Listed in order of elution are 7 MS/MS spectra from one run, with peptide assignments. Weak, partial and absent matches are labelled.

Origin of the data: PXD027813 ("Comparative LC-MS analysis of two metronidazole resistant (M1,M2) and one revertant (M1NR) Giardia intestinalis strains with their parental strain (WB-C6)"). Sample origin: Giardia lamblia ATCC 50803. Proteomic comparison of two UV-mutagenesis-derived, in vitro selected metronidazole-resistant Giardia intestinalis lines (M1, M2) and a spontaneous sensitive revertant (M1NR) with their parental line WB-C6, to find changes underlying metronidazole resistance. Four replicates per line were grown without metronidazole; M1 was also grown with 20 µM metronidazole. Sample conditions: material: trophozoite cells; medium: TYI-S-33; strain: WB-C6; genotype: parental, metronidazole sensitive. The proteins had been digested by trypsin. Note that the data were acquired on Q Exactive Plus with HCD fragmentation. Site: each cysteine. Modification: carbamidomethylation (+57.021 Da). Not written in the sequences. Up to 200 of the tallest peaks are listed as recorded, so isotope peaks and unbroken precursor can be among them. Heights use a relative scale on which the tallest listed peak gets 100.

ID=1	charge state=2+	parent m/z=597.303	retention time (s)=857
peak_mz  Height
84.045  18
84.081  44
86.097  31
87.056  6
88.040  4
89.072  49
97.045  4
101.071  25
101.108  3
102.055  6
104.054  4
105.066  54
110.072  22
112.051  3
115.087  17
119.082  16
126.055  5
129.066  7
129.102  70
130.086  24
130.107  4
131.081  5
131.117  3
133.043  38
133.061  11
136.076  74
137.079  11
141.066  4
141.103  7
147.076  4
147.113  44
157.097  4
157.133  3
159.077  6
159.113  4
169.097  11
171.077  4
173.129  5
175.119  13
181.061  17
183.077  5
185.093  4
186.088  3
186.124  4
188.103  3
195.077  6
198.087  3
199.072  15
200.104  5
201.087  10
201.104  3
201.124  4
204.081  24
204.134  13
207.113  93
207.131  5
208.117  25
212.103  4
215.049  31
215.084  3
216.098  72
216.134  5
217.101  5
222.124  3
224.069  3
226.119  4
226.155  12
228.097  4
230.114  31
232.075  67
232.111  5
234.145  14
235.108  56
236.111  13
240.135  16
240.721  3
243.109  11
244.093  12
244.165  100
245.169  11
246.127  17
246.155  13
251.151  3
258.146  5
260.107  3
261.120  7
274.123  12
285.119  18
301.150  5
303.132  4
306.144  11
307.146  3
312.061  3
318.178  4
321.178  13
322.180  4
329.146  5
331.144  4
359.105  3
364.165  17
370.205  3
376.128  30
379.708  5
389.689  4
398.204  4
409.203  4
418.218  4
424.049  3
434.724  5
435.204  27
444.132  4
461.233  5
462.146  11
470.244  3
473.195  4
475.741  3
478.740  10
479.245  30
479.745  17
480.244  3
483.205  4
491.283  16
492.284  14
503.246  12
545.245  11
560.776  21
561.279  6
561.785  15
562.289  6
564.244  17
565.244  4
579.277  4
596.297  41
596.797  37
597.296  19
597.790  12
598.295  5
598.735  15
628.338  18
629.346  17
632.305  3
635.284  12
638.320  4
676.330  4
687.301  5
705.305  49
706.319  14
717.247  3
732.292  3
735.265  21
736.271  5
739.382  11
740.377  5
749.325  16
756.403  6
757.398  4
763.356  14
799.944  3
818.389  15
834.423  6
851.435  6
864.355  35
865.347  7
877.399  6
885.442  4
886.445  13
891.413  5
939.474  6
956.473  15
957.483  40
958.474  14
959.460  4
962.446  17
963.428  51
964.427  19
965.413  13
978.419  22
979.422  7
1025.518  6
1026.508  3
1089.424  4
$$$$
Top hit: AYAEQHGLSSK selected as M+3
Confidence: fairly confident
Competing matches: n/a
Theoretical neutral mass: 1189.5728 Da | Share of listed intensity explained: 34% | Bonds covered: 8 of 10 | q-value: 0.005 | From protein: Ankyrin repeat protein 1 (GL50803_0014254, A8BPT0)
Assigned peaks:
  147.113 y1
  234.145 y2
  321.178 y3
  491.283 y5
  628.338 y6
  756.403 y7
  885.442 y8
  956.473 y9
  478.740 y9++
  235.108 b2
  306.144 b3
  129.102 y1-H2O
  130.086 y1-NH3
  216.134 y2-H2O
  739.382 y7-NH3
  545.245 b5-H2O
  207.113 a2
  240.135 internal GLS-H2O
  258.146 internal GLS
  329.146 internal AEQ
  84.045 imm(E-H2O)
  84.081 imm(K-NH3)
  86.097 imm(L/I)
  101.071 imm(Q)
  101.108 imm(K)
  102.055 imm(E)
  110.072 imm(H)
  136.076 imm(Y)
  130.107 y1-H2O isotope
  137.079 imm(Y) isotope
  208.117 a2 isotope
  236.111 b2 isotope
  307.146 b3 isotope
  322.180 y3 isotope
  479.245 y9++ isotope
  479.745 y9++ 2nd isotope
  480.244 y9++ 3rd isotope
  629.346 y6 isotope
  886.445 y8 isotope
  957.483 y9 isotope

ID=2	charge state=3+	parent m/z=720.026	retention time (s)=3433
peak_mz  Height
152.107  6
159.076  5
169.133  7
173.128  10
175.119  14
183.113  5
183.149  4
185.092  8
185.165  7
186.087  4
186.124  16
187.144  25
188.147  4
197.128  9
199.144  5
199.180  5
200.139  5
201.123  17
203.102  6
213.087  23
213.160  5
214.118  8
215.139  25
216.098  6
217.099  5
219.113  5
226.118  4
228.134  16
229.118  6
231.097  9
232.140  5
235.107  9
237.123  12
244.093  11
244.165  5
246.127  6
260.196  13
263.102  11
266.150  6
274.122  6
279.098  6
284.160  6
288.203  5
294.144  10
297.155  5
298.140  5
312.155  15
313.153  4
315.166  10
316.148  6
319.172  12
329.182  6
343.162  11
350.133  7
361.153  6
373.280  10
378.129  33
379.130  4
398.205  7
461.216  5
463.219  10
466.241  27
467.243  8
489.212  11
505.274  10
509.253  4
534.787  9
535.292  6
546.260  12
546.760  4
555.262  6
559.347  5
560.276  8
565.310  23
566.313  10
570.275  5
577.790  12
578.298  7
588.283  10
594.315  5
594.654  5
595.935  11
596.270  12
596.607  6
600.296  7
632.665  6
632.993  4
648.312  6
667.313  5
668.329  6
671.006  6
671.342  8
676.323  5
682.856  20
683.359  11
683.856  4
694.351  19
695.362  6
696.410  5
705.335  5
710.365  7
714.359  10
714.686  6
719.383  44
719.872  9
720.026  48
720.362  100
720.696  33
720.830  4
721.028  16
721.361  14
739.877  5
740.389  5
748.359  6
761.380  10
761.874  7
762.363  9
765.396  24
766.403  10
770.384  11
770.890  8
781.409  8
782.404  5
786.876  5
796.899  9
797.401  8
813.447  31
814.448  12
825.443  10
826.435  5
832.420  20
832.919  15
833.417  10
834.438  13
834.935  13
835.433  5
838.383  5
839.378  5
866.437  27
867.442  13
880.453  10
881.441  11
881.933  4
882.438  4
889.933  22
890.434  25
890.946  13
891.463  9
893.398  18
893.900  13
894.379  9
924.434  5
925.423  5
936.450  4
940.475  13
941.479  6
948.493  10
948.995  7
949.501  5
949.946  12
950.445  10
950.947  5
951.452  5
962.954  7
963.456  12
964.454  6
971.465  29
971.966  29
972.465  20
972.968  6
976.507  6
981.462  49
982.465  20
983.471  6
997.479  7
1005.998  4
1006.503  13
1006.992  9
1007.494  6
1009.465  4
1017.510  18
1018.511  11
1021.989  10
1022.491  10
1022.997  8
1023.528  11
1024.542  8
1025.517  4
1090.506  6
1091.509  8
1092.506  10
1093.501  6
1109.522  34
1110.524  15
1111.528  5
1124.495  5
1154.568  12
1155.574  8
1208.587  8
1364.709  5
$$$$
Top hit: LTYDANNPIHHDFISTAAR selected as M+2
Confidence: confident
Competing matches: n/a
Theoretical neutral mass: 2155.0447 Da | Share of listed intensity explained: 22% | Bonds covered: 12 of 18 | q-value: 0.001 | From protein: Ubiquitin-like 1-activating enzyme E1A (GL50803_0010661, A8BBP6)
Assigned peaks:
  175.119 y1
  505.274 y5
  880.453 y8
  1017.510 y9
  1154.568 y10
  577.790 y10++
  1364.709 y12
  682.856 y12++
  739.877 y13++
  796.899 y14++
  832.420 y15++
  889.933 y16++
  971.465 y17++
  1021.989 y18++
  215.139 b2
  570.275 b10++
  962.954 y17-NH3++
  197.128 b2-H2O
  546.260 b5-H2O
  187.144 a2
  350.133 internal YDA
  463.219 internal DFIS
  188.147 a2 isotope
  683.359 y12++ isotope
  683.856 y12++ 2nd isotope
  797.401 y14++ isotope
  832.919 y15++ isotope
  833.417 y15++ 2nd isotope
  890.434 y16++ isotope
  963.456 y17-NH3++ isotope
  971.966 y17++ isotope
  972.465 y17++ 2nd isotope
  972.968 y17++ 3rd isotope
  1018.511 y9 isotope
  1022.491 y18++ isotope
  1022.997 y18++ 2nd isotope
  1155.574 y10 isotope

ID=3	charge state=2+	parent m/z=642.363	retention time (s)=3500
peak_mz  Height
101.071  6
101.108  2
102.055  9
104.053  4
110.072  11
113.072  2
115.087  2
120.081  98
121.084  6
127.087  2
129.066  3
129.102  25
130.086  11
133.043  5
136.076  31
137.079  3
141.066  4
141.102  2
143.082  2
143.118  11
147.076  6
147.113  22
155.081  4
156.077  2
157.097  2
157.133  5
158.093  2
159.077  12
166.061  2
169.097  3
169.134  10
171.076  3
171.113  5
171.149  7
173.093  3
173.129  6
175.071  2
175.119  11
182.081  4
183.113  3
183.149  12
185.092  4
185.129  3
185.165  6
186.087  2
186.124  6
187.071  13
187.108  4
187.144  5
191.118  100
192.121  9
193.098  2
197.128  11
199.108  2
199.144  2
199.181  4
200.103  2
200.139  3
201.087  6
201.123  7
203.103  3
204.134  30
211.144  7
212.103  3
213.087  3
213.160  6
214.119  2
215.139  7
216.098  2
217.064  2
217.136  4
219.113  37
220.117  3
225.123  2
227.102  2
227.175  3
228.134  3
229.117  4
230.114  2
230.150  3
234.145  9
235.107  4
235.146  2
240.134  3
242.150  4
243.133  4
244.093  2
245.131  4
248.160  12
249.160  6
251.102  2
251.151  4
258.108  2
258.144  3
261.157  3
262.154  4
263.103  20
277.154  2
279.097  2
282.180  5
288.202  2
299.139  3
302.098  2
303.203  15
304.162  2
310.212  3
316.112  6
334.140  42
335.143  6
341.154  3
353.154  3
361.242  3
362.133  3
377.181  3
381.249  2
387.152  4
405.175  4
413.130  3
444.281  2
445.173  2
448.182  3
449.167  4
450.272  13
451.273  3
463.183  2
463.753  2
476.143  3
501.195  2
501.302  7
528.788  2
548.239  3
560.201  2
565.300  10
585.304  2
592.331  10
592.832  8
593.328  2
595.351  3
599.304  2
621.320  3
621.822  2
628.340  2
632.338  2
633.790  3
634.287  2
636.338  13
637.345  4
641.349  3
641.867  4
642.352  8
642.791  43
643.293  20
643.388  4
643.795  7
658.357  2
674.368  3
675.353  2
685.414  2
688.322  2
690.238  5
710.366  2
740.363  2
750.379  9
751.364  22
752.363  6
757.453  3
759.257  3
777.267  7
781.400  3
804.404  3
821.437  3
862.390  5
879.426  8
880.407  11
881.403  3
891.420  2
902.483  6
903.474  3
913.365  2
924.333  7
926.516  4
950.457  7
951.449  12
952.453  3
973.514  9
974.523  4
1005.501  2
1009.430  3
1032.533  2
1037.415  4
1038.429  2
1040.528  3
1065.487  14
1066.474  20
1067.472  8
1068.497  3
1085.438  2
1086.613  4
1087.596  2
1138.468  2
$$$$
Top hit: VPLAGCAIGPISK selected as M+1
Confidence: leaning
Competing matches: n/a
Assigned peaks:
  147.113 y1
  234.145 y2
  444.281 y4
  501.302 y5
  902.483 y9
  973.514 y10
  592.331 y12++
  197.128 b2
  310.212 b3
  381.249 b4
  129.102 y1-H2O
  130.086 y1-NH3
  821.437 b9-H2O
  169.134 a2
  641.867 p++
  101.108 imm(K)
  133.043 imm(C(cam))
  235.146 y2 isotope
  592.832 y12++ isotope
  593.328 y12++ 2nd isotope
  974.523 y10 isotope

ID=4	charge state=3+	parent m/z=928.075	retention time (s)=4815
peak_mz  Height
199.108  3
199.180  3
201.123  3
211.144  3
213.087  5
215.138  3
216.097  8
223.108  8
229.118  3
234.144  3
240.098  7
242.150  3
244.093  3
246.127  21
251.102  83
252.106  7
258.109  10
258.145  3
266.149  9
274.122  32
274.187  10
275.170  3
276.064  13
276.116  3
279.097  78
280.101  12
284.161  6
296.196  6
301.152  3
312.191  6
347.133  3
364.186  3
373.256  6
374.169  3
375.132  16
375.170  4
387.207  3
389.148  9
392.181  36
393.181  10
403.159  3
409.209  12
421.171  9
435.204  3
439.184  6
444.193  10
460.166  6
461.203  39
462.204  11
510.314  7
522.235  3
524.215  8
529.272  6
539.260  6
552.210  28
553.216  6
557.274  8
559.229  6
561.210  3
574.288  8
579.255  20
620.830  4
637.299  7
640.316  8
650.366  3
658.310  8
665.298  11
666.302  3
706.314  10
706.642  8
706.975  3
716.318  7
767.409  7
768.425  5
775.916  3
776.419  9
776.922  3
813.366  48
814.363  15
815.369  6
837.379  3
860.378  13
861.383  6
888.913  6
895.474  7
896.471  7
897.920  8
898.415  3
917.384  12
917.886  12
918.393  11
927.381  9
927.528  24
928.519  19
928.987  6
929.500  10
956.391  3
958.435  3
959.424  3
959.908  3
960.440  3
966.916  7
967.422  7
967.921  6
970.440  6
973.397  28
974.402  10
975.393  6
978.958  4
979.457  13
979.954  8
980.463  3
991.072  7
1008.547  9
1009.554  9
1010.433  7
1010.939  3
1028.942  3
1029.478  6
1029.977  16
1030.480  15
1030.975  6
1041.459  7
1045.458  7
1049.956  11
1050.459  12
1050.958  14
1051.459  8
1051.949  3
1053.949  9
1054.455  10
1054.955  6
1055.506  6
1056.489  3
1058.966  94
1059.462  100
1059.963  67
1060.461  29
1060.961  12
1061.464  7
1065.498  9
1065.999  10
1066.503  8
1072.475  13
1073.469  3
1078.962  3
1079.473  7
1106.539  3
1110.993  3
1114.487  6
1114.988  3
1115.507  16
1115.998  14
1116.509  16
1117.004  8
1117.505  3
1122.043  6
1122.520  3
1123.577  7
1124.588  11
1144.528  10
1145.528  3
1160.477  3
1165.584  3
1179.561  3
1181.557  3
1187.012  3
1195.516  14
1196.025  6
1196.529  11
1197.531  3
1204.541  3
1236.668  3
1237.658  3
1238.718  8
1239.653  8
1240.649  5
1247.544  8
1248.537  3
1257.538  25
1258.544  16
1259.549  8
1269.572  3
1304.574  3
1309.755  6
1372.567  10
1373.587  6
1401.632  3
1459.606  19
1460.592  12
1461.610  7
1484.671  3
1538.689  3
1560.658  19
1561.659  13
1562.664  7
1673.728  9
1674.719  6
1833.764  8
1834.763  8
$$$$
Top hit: DYLCLPSVCLTSDGQVCPHGSCQK selected as M+1
Confidence: confident
Competing matches: n/a
Theoretical neutral mass: 2780.2026 Da | Share of listed intensity explained: 57% | Bonds covered: 20 of 23 | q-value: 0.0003 | From protein: High cysteine membrane protein Group 2 (GL50803_0024880, A8B2I7)
Assigned peaks:
  275.170 y2
  435.204 y3
  522.235 y4
  579.255 y5
  716.318 y6
  813.366 y7
  973.397 y8
  1072.475 y9
  1257.538 y11
  1372.567 y12
  1459.606 y13
  1560.658 y14
  1673.728 y15
  837.379 y15++
  1833.764 y16
  917.384 y16++
  966.916 y17++
  1010.433 y18++
  1058.966 y19++
  1115.507 y20++
  1195.516 y21++
  279.097 b2
  392.181 b3
  552.210 b4
  665.298 b5
  258.145 y2-NH3
  1049.956 y19-H2O++
  1187.012 y21-NH3++
  374.169 b3-H2O
  251.102 a2
  364.186 a3
  524.215 a4
  637.299 a5
  211.144 internal LP
  215.138 internal LT
  246.127 internal LC-CO
  266.149 internal PSV-H2O
  274.122 internal LC
  284.161 internal PSV
  375.170 internal CLT
  387.207 internal LCL
  444.193 internal PSVC
  462.204 internal CLTS
  557.274 internal PSVCL
  252.106 a2 isotope
  280.101 b2 isotope
  393.181 b3 isotope
  553.216 b4 isotope
  666.302 b5 isotope
  814.363 y7 isotope
  815.369 y7 2nd isotope
  917.886 y16++ isotope
  918.393 y16++ 2nd isotope
  967.422 y17++ isotope
  967.921 y17++ 2nd isotope
  974.402 y8 isotope
  1010.939 y18++ isotope
  1050.459 y19-H2O++ isotope
  1050.958 y19-H2O++ 2nd isotope
  1051.459 y19-H2O++ 3rd isotope
  1059.462 y19++ isotope
  1059.963 y19++ 2nd isotope
  1060.461 y19++ 3rd isotope
  1073.469 y9 isotope
  1196.025 y21++ isotope
  1196.529 y21++ 2nd isotope
  1258.544 y11 isotope
  1259.549 y11 2nd isotope
  1561.659 y14 isotope
  1562.664 y14 2nd isotope
  1674.719 y15 isotope
  1834.763 y16 isotope

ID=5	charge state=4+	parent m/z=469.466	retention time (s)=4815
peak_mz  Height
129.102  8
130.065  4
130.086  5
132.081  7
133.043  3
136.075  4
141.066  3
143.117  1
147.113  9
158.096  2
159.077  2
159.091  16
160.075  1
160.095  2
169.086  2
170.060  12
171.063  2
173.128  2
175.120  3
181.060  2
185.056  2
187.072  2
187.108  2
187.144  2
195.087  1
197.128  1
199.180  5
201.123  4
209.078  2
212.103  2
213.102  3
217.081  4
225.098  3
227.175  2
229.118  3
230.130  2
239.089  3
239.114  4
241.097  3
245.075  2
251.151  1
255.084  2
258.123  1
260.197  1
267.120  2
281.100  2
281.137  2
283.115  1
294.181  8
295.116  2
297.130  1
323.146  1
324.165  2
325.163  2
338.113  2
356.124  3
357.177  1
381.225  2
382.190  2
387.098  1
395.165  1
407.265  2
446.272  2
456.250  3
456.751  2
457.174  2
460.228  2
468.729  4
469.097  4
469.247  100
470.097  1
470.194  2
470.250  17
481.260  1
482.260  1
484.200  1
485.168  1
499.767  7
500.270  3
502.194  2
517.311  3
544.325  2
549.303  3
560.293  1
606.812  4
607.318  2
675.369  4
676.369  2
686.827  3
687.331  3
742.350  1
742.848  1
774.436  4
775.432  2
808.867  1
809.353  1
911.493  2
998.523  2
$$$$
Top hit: WADECDVSHVMHLFK selected as M+1
Confidence: confident
Competing matches: n/a
Theoretical neutral mass: 1872.8287 Da | Share of listed intensity explained: 29% | Bonds covered: 12 of 14 | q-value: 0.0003 | From protein: A-type flavoprotein (GL50803_0010358, E2RTY8)
Assigned peaks:
  147.113 y1
  294.181 y2
  407.265 y3
  544.325 y4
  675.369 y5
  774.436 y6
  911.493 y7
  456.250 y7++
  998.523 y8
  499.767 y8++
  549.303 y9++
  606.812 y10++
  686.827 y11++
  808.867 y13++
  258.123 b2
  502.194 b4
  129.102 y1-H2O
  130.086 y1-NH3
  742.350 y12-H2O++
  230.130 a2
  324.165 internal VSH
  382.190 internal MHL
  481.260 internal VMHL
  133.043 imm(C(cam))
  159.091 imm(W)
  160.095 imm(W) isotope
  456.751 y7++ isotope
  500.270 y8++ isotope
  607.318 y10++ isotope
  676.369 y5 isotope
  687.331 y11++ isotope
  742.848 y12-H2O++ isotope

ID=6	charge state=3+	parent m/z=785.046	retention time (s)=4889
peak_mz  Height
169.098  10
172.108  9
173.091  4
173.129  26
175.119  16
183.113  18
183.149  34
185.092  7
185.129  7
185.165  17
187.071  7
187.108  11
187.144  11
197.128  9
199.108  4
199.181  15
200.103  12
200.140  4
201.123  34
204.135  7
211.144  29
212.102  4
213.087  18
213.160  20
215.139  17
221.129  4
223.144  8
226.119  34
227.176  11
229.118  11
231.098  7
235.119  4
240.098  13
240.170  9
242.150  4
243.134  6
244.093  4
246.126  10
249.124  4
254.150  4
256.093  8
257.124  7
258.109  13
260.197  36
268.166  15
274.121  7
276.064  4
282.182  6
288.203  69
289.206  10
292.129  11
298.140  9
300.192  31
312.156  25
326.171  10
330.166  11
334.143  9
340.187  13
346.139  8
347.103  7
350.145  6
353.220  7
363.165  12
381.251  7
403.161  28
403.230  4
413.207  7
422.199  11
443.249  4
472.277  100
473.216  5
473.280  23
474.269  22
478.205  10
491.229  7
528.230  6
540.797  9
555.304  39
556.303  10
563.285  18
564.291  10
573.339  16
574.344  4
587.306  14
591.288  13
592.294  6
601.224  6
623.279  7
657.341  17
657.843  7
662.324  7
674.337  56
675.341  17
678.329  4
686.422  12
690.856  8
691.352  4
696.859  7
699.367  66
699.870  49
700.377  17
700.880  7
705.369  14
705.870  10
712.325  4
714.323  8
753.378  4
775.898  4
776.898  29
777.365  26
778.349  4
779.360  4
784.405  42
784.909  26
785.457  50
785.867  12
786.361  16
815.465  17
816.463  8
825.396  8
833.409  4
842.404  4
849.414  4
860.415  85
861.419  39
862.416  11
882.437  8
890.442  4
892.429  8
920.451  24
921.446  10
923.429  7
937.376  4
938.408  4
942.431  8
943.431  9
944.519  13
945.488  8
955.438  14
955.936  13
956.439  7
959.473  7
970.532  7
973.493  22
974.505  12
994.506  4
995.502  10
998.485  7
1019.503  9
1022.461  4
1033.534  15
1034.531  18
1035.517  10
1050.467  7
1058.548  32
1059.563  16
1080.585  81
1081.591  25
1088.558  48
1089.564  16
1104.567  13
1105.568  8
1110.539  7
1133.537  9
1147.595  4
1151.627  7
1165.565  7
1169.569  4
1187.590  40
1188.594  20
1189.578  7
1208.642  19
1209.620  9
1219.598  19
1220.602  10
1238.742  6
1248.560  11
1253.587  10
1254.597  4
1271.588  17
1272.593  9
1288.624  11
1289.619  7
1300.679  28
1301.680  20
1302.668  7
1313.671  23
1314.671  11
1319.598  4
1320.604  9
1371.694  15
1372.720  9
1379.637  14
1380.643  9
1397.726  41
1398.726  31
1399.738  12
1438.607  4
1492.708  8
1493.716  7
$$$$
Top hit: VTEIPHDGAIADCLWSDPDIK selected as M+1
Confidence: confident
Competing matches: n/a
Theoretical neutral mass: 2351.1104 Da | Share of listed intensity explained: 28% | Bonds covered: 14 of 20 | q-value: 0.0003 | From protein: Serine/threonine-protein phosphatase (GL50803_005010, A0A644FAU7)
Assigned peaks:
  260.197 y2
  472.277 y4
  587.306 y5
  674.337 y6
  860.415 y7
  973.493 y8
  1133.537 y9
  1248.560 y10
  1319.598 y11
  955.438 y17++
  201.123 b2
  330.166 b3
  443.249 b4
  849.414 b8
  920.451 b9
  1033.534 b10
  1104.567 b11
  1219.598 b12
  1379.637 b13
  1492.708 b14
  842.404 y7-H2O
  422.199 y7-NH3++
  183.113 b2-H2O
  312.156 b3-H2O
  173.129 a2
  242.150 internal GAI
  244.093 internal DGA
  326.171 internal PDI
  340.187 internal EIP
  347.103 internal ADC
  350.145 internal PHD
  478.205 internal PHDGA
  591.288 internal PHDGAI
  473.280 y4 isotope
  592.294 internal PHDGAI isotope
  675.341 y6 isotope
  861.419 y7 isotope
  862.416 y7 2nd isotope
  955.936 y17++ isotope
  956.439 y17++ 2nd isotope
  1034.531 b10 isotope
  1105.568 b11 isotope
  1220.602 b12 isotope
  1320.604 y11 isotope
  1380.643 b13 isotope
  1493.716 b14 isotope

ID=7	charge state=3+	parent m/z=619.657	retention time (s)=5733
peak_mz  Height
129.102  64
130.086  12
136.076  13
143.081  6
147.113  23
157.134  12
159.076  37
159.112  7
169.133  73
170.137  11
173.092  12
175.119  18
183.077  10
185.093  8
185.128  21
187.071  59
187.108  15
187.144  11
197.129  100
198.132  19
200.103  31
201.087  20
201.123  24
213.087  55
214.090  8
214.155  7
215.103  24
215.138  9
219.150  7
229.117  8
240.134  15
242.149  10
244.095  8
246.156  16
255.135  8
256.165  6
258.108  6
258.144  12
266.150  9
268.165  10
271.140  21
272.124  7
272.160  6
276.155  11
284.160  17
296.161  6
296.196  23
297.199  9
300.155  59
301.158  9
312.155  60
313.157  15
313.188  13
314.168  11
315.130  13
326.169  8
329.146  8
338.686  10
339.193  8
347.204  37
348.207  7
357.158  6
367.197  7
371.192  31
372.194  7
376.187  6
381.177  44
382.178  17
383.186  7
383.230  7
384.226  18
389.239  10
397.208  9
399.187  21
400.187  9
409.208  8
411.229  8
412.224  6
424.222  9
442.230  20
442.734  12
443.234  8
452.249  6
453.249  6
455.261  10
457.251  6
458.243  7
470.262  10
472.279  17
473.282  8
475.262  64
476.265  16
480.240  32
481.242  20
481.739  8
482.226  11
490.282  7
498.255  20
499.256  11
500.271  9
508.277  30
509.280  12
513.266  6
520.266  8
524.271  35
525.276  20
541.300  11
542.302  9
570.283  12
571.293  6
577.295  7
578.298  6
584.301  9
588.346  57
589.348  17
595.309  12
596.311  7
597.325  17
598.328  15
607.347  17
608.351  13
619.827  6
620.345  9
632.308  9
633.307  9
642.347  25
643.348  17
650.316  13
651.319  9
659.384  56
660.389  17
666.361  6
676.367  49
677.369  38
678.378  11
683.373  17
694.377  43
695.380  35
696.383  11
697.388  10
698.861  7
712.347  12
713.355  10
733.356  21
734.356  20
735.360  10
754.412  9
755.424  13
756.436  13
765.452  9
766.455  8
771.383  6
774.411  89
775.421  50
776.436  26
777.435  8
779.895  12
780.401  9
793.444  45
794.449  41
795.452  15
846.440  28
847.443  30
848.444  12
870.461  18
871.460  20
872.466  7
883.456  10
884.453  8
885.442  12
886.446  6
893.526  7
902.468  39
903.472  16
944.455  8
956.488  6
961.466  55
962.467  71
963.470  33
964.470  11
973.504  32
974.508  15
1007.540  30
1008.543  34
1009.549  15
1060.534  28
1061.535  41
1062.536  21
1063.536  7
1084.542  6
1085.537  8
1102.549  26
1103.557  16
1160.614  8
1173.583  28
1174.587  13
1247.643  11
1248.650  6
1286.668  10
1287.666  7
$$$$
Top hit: DALAAQLAEAQDALQTAR selected as M+1
Confidence: confident
Competing matches: n/a
Theoretical neutral mass: 1854.9436 Da | Share of listed intensity explained: 30% | Bonds covered: 16 of 17 | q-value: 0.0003 | From protein: Axoneme-associated protein GASP-180 (GL50803_0013475, A0A644F9I4)
Assigned peaks:
  175.119 y1
  246.156 y2
  347.204 y3
  475.262 y4
  588.346 y5
  659.384 y6
  774.411 y7
  902.468 y8
  973.504 y9
  1102.549 y10
  1173.583 y11
  1286.668 y12
  187.071 b2
  300.155 b3
  371.192 b4
  442.230 b5
  570.283 b6
  683.373 b7
  754.412 b8
  883.456 b9
  457.251 y4-H2O
  885.442 y8-NH3
  956.488 y9-NH3
  1084.542 y10-H2O
  698.861 y13-H2O++
  424.222 b5-H2O
  159.076 a2
  272.160 a3
  256.165 internal ALA
  271.140 internal AAQ
  272.124 internal AEA
  313.188 internal AQL
  315.130 internal AQD
  329.146 internal EAQ
  384.226 internal LAAQ
  301.158 b3 isotope
  348.207 y3 isotope
  372.194 b4 isotope
  443.234 b5 isotope
  476.265 y4 isotope
  589.348 y5 isotope
  660.389 y6 isotope
  775.421 y7 isotope
  884.453 b9 isotope
  886.446 y8-NH3 isotope
  903.472 y8 isotope
  974.508 y9 isotope
  1085.537 y10-H2O isotope
  1103.557 y10 isotope
  1174.587 y11 isotope
  1287.666 y12 isotope